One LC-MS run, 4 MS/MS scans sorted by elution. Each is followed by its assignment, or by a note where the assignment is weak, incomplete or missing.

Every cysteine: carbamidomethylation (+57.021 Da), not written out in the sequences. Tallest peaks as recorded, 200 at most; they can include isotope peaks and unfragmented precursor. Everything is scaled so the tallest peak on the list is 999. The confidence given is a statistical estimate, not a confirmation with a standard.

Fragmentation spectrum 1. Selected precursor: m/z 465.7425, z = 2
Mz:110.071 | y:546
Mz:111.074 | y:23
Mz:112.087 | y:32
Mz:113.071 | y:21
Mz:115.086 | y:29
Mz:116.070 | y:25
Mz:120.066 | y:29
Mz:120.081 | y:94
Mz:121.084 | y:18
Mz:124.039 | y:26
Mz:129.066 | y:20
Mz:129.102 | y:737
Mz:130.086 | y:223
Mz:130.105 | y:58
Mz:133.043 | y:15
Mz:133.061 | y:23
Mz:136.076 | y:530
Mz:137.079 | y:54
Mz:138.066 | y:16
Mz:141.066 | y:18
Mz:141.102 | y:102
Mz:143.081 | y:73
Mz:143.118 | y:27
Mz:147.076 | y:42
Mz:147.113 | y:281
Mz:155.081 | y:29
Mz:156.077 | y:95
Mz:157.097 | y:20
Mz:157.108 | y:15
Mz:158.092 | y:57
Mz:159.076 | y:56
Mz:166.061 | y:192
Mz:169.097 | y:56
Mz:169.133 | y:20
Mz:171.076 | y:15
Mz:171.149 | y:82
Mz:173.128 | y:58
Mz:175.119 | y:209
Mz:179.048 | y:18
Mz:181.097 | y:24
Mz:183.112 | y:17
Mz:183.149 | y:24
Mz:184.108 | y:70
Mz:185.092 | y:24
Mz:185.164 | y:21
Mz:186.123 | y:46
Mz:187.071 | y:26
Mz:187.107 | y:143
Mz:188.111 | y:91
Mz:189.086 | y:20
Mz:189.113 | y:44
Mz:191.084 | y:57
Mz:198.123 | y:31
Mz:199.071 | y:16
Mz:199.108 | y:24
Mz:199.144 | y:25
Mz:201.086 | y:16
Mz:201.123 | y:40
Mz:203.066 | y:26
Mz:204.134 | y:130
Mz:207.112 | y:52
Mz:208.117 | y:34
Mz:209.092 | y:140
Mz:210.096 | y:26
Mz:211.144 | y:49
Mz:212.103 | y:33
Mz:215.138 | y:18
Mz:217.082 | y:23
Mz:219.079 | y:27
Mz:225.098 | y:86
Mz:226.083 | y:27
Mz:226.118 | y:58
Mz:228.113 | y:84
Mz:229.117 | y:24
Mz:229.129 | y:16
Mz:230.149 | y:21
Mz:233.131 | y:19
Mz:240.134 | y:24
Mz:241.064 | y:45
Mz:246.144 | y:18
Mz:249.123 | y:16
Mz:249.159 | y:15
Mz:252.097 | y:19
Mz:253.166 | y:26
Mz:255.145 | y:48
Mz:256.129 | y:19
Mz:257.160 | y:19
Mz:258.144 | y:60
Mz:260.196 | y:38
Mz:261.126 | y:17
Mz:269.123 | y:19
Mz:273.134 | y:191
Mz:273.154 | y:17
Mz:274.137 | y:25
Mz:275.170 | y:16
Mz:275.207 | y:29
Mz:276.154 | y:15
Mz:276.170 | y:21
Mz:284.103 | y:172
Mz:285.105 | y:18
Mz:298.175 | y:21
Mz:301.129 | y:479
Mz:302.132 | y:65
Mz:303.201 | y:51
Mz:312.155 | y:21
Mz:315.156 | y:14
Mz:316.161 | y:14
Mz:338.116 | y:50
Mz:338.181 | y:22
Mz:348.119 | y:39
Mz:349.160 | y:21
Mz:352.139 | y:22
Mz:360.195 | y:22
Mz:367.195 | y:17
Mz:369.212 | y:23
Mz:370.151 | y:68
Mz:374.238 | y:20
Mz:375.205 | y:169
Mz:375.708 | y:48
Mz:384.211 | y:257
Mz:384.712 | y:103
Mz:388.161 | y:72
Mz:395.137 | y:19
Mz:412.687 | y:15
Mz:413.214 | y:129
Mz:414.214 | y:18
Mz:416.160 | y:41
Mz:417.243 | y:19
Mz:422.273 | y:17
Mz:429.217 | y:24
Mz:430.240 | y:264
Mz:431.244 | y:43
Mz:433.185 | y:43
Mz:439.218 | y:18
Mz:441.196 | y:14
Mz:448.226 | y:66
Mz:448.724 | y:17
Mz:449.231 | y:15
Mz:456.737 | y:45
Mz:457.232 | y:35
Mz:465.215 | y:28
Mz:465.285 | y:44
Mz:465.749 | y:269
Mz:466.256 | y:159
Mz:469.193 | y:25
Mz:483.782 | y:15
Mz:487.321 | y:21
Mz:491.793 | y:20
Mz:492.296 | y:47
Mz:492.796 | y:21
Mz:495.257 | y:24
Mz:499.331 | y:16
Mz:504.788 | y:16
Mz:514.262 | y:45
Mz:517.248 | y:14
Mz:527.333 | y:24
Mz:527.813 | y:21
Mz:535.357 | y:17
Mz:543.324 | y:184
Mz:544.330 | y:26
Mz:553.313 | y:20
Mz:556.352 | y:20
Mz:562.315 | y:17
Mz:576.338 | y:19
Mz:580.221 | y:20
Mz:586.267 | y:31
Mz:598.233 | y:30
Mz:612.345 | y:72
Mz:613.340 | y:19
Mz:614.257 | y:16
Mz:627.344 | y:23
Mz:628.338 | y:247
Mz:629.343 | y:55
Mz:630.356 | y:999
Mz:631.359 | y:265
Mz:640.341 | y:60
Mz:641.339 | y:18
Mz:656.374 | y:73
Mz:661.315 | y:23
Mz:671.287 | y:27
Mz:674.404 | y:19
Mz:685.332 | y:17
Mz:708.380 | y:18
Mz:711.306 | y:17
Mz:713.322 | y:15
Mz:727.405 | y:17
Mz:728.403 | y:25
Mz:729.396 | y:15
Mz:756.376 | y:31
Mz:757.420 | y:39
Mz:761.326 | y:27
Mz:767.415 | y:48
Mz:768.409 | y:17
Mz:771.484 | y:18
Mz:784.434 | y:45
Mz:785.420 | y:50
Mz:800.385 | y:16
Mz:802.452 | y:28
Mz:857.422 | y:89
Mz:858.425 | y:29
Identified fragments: 175.119 -> y1 +R, 430.240 -> y4 +PSA, 543.324 -> y5 +L, 630.356 -> y6 +S, 767.415 -> y7 +H, 384.211 -> y7(2+), 301.129 -> b2 +YH, 388.161 -> b3 +S, 685.332 -> b6 +LPS, 157.108 -> y1-H2O, 158.092 -> y1-NH3, 229.129 -> y2-NH3, 316.161 -> y3-NH3, 413.214 -> y4-NH3, 207.112 -> y4-NH3(2+), 612.345 -> y6-H2O, 375.205 -> y7-H2O(2+), 370.151 -> b3-H2O, 273.134 -> a2, 456.737 -> precursor-H2O(2+), 457.232 -> precursor-NH3(2+), 141.066 -> int(SA-H2O), 157.097 -> int(PS-CO), 159.076 -> int(SA), 173.128 -> int(SL-CO), 183.112 -> int(SL-H2O), 183.149 -> int(LP-CO), 185.092 -> int(PS), 201.123 -> int(SL), 211.144 -> int(LP), 225.098 -> int(HS), 256.129 -> int(PSA), 298.175 -> int(SLP), 338.181 -> int(HSL), 369.212 -> int(LPSA), 110.071 -> imm(H), 112.087 -> imm(R-NH3), 136.076 -> imm(Y), 111.074 -> imm(H) isotope, 137.079 -> imm(Y) isotope, 274.137 -> a2 isotope, 302.132 -> b2 isotope, 375.708 -> y7-H2O(2+) isotope, 384.712 -> y7(2+) isotope, 414.214 -> y4-NH3 isotope, 431.244 -> y4 isotope, 544.330 -> y5 isotope, 631.359 -> y6 isotope
What it could be:
- YHSLPSAR (99%)
From protein: Ragulator complex protein LAMTOR1 (LAMTOR1, Q3T0D8) | Residues: 40-47 | Precursor neutral mass: 929.470 Da | Peptide ends: one end was not made by the enzyme | Stretches of unproven order: P5-S6

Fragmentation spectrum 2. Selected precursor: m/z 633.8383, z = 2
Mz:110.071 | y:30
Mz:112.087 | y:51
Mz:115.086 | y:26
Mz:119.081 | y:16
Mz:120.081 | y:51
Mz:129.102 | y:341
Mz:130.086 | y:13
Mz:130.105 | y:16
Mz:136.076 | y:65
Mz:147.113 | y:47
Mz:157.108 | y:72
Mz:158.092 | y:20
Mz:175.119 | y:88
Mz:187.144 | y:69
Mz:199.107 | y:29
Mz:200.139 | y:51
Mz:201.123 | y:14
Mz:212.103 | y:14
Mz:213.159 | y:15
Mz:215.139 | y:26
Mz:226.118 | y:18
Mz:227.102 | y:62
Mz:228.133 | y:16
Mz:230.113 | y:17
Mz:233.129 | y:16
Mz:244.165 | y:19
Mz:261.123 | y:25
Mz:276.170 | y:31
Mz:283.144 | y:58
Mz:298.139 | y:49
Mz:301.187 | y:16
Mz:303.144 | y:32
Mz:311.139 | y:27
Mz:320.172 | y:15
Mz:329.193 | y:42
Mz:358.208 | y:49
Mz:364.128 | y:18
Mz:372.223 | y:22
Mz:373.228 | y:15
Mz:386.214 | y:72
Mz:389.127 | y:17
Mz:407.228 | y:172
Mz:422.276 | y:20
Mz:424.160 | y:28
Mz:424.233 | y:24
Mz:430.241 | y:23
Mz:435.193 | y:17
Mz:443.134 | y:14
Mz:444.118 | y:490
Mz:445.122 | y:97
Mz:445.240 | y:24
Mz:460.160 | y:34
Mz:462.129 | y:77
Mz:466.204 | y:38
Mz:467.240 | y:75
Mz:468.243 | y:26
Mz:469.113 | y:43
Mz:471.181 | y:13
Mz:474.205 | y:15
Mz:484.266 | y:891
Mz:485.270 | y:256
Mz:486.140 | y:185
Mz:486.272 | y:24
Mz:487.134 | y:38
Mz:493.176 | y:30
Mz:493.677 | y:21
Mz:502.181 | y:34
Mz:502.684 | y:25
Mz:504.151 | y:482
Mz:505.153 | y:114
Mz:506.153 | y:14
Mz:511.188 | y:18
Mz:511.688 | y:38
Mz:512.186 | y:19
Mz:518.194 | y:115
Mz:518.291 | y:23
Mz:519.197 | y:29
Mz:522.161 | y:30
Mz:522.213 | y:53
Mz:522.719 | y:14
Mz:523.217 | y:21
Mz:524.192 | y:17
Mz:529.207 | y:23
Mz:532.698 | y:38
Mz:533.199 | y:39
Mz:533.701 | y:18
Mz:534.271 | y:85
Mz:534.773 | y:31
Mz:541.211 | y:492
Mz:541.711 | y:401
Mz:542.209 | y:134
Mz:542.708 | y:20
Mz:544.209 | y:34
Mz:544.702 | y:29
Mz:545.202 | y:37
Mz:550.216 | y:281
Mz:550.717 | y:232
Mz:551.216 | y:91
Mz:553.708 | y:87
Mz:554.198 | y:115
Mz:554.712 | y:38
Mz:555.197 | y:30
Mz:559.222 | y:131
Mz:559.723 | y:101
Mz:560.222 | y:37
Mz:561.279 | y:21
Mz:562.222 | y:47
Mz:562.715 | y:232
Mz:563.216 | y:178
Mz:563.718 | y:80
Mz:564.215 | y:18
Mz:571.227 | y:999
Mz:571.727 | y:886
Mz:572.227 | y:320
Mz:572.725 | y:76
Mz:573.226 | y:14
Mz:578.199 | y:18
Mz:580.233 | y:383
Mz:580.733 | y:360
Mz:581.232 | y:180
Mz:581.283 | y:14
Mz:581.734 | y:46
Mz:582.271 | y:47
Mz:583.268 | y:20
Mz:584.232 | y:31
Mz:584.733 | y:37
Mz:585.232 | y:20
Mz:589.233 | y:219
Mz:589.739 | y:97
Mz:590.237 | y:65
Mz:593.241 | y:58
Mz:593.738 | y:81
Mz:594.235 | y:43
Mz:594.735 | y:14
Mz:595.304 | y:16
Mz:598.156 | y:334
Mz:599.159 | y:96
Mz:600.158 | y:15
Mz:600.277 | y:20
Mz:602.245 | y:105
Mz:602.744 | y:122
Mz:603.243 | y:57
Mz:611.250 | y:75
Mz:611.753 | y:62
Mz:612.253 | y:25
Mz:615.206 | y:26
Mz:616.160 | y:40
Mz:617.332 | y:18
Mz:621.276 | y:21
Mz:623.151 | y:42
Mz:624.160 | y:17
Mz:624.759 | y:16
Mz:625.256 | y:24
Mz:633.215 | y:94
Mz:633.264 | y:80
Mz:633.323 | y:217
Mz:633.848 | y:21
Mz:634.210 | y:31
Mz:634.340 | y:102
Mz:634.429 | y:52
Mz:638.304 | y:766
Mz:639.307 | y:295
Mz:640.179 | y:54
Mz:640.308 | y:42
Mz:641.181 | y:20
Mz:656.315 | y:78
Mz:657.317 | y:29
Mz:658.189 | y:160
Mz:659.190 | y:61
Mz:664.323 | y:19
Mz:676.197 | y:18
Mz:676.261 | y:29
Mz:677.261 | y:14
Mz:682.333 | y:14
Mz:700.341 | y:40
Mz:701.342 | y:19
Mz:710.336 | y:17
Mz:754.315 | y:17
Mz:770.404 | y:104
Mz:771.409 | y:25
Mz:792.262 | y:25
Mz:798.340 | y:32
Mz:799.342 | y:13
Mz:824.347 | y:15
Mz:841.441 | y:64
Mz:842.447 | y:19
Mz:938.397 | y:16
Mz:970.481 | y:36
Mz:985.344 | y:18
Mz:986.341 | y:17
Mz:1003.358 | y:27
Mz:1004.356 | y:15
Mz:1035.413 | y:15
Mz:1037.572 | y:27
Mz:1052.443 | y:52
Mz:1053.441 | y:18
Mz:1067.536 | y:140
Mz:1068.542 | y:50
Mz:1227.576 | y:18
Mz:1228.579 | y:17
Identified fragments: 147.113 -> y1 +K, 358.208 -> y3 +PN, 445.240 -> y4 +S, 770.404 -> y7 +PEV, 841.441 -> y8 +A, 970.481 -> y9 +E, 1067.536 -> y10 +P, 534.271 -> y10(2+), 200.139 -> b2 +AK, 129.102 -> y1-H2O, 130.086 -> y1-NH3, 130.105 -> y1-H2O isotope, 534.773 -> y10(2+) isotope, 771.409 -> y7 isotope, 842.447 -> y8 isotope, 1068.542 -> y10 isotope
What it could be:
- AKPEAPEVSPNK (75%)
- something unlisted (25%)
Precursor neutral mass: 1265.662 Da

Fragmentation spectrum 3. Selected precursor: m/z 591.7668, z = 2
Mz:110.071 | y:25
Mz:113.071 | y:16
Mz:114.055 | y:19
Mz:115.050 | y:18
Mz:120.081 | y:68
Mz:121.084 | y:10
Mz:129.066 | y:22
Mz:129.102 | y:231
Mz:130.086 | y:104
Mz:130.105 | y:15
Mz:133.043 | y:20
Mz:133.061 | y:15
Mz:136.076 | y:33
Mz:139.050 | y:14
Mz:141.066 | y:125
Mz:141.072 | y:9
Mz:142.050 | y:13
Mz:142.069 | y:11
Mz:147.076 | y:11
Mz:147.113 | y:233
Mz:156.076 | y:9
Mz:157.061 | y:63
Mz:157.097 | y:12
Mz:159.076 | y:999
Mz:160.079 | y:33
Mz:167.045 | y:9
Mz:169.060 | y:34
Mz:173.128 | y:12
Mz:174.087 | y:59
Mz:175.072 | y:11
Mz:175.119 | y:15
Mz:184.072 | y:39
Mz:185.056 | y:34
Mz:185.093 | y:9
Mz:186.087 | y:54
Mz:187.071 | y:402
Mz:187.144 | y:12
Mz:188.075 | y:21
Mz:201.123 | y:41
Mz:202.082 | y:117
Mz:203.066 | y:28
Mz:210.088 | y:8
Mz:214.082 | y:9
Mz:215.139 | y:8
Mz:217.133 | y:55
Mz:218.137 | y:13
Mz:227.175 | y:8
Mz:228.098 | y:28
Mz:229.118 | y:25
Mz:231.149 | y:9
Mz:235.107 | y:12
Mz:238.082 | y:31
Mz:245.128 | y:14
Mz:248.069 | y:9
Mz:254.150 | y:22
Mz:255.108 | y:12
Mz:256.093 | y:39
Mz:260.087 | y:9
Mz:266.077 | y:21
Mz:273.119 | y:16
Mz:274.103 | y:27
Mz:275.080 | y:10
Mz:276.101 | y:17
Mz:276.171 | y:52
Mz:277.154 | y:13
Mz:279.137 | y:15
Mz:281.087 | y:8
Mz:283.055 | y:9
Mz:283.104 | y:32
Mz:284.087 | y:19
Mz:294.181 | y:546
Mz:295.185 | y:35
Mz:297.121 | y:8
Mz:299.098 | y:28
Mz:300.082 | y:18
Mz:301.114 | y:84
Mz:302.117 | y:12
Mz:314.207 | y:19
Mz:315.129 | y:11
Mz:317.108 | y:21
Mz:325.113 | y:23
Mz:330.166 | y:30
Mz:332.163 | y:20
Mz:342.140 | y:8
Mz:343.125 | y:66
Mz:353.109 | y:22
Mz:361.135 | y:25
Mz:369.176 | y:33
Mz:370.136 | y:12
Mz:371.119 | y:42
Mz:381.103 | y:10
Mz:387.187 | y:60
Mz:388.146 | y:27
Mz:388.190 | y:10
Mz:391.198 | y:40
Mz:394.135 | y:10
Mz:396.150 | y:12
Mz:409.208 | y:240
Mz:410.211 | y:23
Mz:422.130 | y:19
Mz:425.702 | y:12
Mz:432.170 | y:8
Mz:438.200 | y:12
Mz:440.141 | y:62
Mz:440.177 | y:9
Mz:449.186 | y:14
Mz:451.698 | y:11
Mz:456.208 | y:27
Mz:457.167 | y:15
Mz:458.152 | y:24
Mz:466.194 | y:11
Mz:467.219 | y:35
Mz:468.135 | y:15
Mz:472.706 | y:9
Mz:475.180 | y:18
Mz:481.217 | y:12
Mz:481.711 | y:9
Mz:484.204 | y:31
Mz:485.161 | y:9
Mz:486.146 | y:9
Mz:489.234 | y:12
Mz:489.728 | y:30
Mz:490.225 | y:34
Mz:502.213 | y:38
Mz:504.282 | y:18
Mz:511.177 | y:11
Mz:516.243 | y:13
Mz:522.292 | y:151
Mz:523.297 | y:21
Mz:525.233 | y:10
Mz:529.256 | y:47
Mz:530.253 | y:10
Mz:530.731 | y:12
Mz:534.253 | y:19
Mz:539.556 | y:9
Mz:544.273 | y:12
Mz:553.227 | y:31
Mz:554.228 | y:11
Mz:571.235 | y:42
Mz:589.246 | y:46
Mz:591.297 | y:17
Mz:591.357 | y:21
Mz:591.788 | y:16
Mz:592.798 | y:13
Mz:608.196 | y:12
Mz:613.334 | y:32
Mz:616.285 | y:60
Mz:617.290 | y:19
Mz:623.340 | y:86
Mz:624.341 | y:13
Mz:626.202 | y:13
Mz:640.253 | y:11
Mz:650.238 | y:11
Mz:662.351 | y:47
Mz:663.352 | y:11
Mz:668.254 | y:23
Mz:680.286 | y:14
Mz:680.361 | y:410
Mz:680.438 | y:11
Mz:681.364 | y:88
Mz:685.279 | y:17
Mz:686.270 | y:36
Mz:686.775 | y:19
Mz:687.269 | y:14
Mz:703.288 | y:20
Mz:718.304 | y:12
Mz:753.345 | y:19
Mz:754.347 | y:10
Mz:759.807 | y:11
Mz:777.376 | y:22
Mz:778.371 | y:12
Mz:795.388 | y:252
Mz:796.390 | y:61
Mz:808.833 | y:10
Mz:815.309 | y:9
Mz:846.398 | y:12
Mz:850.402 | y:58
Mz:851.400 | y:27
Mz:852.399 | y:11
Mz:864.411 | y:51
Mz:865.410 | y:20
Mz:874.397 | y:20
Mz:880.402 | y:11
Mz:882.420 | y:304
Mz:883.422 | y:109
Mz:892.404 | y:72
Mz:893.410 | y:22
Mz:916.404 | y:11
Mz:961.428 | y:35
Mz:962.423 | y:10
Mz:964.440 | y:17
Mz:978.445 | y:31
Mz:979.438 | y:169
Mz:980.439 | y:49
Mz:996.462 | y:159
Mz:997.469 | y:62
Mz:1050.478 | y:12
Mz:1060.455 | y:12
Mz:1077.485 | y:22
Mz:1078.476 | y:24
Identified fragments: 147.113 -> y1 +K, 294.181 -> y2 +F, 409.208 -> y3 +D, 522.292 -> y4 +L, 623.340 -> y5 +T, 680.361 -> y6 +G, 795.388 -> y7 +D, 882.420 -> y8 +S, 996.462 -> y9 +N, 534.253 -> y10(2+) +A, 187.071 -> b2 +DA, 301.114 -> b3 +N, 388.146 -> b4 +S, 129.102 -> y1-H2O, 130.086 -> y1-NH3, 276.171 -> y2-H2O, 277.154 -> y2-NH3, 391.198 -> y3-H2O, 504.282 -> y4-H2O, 662.351 -> y6-H2O, 777.376 -> y7-H2O, 864.411 -> y8-H2O, 978.445 -> y9-H2O, 979.438 -> y9-NH3, 489.728 -> y9-H2O(2+), 490.225 -> y9-NH3(2+), 1050.478 -> y10-NH3, 169.060 -> b2-H2O, 283.104 -> b3-H2O, 284.087 -> b3-NH3, 370.136 -> b4-H2O, 371.119 -> b4-NH3, 485.161 -> b5-H2O, 486.146 -> b5-NH3, 159.076 -> a2, 273.119 -> a3, 174.087 -> int(NS-CO), 175.072 -> int(SD-CO), 184.072 -> int(NS-H2O), 185.056 -> int(SD-H2O), 186.087 -> int(AN), 187.144 -> int(TL-CO), 201.123 -> int(LD-CO), 202.082 -> int(NS), 203.066 -> int(SD), 215.139 -> int(TL), 229.118 -> int(LD), 256.093 -> int(DGT-H2O), 260.087 -> int(SDG), 274.103 -> int(DGT), 299.098 -> int(NSD-H2O), 317.108 -> int(NSD), 330.166 -> int(TLD), 361.135 -> int(SDGT), 387.187 -> int(DGTL), 120.081 -> imm(F), 121.084 -> imm(F) isotope, 130.105 -> y1-H2O isotope, 160.079 -> a2 isotope, 188.075 -> b2 isotope, 295.185 -> y2 isotope, 302.117 -> b3 isotope, 388.190 -> int(DGTL) isotope, 410.211 -> y3 isotope, 523.297 -> y4 isotope, 624.341 -> y5 isotope, 663.352 -> y6-H2O isotope, 681.364 -> y6 isotope, 796.390 -> y7 isotope, 865.410 -> y8-H2O isotope, 883.422 -> y8 isotope, 980.439 -> y9-NH3 isotope, 997.469 -> y9 isotope
What it could be:
- DANSDGTLDFK (99%)
From protein: Recoverin (RCVRN, P21457) | Residues: 74-84 | Precursor neutral mass: 1181.519 Da | Peptide ends: one end was not made by the enzyme | Stretches of unproven order: none

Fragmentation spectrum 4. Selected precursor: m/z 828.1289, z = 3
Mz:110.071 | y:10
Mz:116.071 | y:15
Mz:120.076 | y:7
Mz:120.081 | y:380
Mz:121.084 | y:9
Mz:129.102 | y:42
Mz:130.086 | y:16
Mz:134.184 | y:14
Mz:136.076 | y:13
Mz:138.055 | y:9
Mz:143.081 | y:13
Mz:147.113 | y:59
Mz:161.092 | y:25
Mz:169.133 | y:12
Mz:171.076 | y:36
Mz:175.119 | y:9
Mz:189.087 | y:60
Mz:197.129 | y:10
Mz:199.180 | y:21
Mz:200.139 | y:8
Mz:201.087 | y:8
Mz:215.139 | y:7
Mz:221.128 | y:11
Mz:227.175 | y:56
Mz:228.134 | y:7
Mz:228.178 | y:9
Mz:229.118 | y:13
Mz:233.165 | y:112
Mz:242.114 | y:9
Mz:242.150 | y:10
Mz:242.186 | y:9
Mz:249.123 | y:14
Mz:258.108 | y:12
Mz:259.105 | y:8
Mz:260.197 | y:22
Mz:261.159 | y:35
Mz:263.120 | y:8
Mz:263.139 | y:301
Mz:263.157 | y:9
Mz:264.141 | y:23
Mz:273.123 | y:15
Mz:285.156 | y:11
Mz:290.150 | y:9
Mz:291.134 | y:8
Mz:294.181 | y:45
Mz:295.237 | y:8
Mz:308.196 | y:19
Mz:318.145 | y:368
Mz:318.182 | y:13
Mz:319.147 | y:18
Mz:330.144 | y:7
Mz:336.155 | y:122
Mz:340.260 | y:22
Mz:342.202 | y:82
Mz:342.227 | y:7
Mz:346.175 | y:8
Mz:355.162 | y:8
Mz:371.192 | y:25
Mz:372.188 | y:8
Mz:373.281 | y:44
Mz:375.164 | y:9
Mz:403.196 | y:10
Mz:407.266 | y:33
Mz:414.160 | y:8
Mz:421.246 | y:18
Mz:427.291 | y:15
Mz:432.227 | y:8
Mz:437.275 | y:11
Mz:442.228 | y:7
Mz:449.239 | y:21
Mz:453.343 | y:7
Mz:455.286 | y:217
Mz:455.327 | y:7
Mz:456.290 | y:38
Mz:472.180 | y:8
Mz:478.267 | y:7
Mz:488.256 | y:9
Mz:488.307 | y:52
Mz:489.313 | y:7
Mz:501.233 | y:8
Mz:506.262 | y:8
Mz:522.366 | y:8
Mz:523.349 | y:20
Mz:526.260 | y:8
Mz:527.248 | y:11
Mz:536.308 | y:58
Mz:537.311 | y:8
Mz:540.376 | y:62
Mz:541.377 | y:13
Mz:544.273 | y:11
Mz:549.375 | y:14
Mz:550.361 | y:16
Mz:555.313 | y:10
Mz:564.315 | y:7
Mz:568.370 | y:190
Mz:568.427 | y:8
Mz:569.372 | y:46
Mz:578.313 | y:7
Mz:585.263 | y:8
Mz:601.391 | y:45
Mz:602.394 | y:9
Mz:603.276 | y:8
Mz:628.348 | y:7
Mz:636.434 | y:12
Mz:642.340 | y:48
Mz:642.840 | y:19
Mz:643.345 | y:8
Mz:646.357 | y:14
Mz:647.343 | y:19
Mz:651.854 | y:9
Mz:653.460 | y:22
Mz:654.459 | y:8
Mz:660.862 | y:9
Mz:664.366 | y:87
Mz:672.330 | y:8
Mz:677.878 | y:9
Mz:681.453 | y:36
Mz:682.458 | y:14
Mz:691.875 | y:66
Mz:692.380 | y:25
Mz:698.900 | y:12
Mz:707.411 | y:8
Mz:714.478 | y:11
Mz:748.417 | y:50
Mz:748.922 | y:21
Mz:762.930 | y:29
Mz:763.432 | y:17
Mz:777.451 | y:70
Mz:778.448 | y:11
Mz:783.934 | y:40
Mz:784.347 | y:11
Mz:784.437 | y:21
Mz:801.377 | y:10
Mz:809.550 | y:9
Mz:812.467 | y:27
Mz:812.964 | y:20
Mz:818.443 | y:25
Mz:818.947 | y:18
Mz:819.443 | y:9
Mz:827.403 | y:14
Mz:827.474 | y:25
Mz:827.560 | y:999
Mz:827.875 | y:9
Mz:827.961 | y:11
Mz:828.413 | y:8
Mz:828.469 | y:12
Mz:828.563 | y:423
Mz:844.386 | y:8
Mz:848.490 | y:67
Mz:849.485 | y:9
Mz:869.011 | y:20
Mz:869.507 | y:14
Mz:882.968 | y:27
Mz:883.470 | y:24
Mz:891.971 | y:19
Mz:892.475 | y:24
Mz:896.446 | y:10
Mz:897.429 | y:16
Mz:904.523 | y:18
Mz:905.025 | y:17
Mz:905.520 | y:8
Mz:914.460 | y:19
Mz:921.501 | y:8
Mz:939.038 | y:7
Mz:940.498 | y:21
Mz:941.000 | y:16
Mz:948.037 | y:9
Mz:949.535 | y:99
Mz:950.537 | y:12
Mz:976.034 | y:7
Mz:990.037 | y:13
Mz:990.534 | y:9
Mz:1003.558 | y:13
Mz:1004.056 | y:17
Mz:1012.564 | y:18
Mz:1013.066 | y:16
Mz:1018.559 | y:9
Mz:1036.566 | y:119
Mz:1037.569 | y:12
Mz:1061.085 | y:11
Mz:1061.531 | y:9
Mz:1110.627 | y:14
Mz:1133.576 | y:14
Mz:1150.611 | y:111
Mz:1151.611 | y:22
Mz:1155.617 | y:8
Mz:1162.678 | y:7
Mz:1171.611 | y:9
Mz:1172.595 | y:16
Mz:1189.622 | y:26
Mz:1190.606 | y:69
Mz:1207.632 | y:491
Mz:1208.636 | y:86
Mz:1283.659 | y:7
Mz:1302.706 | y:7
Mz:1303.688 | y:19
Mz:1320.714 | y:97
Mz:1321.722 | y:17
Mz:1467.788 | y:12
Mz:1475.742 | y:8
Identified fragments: 263.139 -> y2 +PF, 242.186 -> b2 +KL, 549.375 -> b5 +PPL, 1162.678 -> b11, 698.900 -> b13(2+) +PH, 762.930 -> b14(2+) +Q, 812.467 -> b15(2+) +V, 869.011 -> b16(2+) +L, 904.523 -> b17(2+) +A, 948.037 -> b18(2+) +S, 1012.564 -> b19(2+) +E, 1061.085 -> b20(2+) +P, 1110.627 -> b21(2+) +V, 651.854 -> y12-H2O(2+), 939.038 -> b18-H2O(2+), 1003.558 -> b19-H2O(2+), 294.181 -> int(PVP), 308.196 -> int(LPP), 110.071 -> imm(H), 120.081 -> imm(F), 121.084 -> imm(F) isotope, 264.141 -> y2 isotope, 763.432 -> b14(2+) isotope, 812.964 -> b15(2+) isotope, 869.507 -> b16(2+) isotope, 905.025 -> b17(2+) isotope, 905.520 -> b17(2+) 2nd isotope, 1004.056 -> b19-H2O(2+) isotope, 1013.066 -> b19(2+) isotope
What it could be:
- KLPPLPSLTSQPHQVLASEPVPF (80%)
- something unlisted (20%)
Precursor neutral mass: 2481.365 Da

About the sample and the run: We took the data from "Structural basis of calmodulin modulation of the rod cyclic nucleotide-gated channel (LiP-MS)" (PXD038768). The sample analysed here came from Bos taurus. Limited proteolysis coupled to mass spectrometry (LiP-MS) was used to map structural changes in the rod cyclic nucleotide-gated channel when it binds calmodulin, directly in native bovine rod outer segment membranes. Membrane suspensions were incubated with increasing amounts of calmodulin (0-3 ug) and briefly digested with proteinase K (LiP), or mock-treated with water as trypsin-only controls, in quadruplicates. Sample details: material: rod outer segment membranes. Cleaved with trypsin. The spectra come from Orbitrap Exploris 480, and fragmentation was by HCD.